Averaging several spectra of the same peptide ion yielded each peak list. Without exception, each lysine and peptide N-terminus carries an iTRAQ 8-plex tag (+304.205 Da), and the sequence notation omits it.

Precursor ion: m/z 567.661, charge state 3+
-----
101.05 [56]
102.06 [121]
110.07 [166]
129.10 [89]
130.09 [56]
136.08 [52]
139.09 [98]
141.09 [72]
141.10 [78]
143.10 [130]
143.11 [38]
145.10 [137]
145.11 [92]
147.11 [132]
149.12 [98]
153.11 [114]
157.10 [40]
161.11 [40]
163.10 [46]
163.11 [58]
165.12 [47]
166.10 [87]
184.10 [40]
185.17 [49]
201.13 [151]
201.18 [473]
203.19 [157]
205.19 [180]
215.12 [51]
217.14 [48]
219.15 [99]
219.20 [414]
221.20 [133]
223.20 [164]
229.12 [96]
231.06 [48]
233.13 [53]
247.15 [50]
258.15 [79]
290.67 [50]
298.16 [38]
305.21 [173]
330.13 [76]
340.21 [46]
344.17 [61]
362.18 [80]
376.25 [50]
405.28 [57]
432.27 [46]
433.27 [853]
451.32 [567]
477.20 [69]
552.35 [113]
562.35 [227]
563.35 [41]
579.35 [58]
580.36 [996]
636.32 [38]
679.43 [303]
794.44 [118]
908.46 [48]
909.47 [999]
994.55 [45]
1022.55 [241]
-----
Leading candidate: QFVDDLVEK
How sure: 0.99
PTMs: only the fixed ones
Matched intensity: 57%
Backbone bonds with an ion: 7 of 8
From protein: L-serine dehydratase 1 (sdaA, P16095)
Organism: Escherichia coli
Residues the ladder does not order: V7-E8
Identified fragments: 102.06 immonium E, 201.13 internal DL-CO, 219.15 internal FV-CO, 229.12 internal DL, 231.06 internal DD, 247.15 internal FV, 305.21 cleaved tag, 330.13 internal VDD, 405.28 a1, 433.27 b1, 451.32 y1, 477.20 internal FVDD, 552.35 a2, 562.35 y2-H2O, 563.35 y2-NH3, 580.36 b2, 679.43 b3, 794.44 b4, 909.47 b5, 994.55 a6, 1022.55 b6

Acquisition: The sample was taken from Escherichia coli. The data were collected using HCD fragmentation.